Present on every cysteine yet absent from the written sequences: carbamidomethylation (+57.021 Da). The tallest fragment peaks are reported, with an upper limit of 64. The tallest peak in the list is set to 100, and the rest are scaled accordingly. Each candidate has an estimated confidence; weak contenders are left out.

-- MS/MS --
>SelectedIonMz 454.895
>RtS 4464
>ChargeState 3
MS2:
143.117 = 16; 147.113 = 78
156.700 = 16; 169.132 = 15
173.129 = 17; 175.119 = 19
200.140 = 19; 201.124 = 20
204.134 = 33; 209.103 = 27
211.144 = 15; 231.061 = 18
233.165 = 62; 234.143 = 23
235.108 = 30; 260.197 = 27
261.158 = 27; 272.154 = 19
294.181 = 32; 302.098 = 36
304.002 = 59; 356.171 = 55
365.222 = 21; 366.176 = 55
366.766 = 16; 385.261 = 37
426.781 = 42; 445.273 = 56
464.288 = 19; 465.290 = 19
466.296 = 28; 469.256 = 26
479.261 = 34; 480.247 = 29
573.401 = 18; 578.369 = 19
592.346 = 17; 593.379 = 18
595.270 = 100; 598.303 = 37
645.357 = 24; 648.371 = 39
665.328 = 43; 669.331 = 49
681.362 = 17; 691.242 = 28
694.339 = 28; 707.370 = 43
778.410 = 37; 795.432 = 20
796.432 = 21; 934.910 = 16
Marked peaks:
m/z 147.113: y1
m/z 209.103: b2
m/z 294.181: y2
m/z 302.098: int(DDA)
m/z 356.171: b3
m/z 365.222: y3
m/z 469.256: b4
m/z 480.247: y4
m/z 595.270: y5
m/z 598.303: b5
m/z 669.331: b6
m/z 694.339: y6
Call: AHFLEAVDDAFK
Reliability: 99%
Formula: C63H91N15O19; Calculated monoisotopic mass: 1361.6616 Da; Intensity explained: 32%; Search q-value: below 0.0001; Precursor neutral mass: 1361.663 Da
Apparently also in the isolation window: IDHILDAL [z=2] - b3 366.176, b4 479.261, b5 592.346, b6 707.370, b7 778.410

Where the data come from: Source species: Bos taurus. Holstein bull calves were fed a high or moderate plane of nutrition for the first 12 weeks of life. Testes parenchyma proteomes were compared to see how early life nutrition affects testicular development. Conditions of this sample: material: testes parenchyma. Proteins were digested with trypsin. Tandem mass spectra were obtained on Q Exactive by means of HCD fragmentation.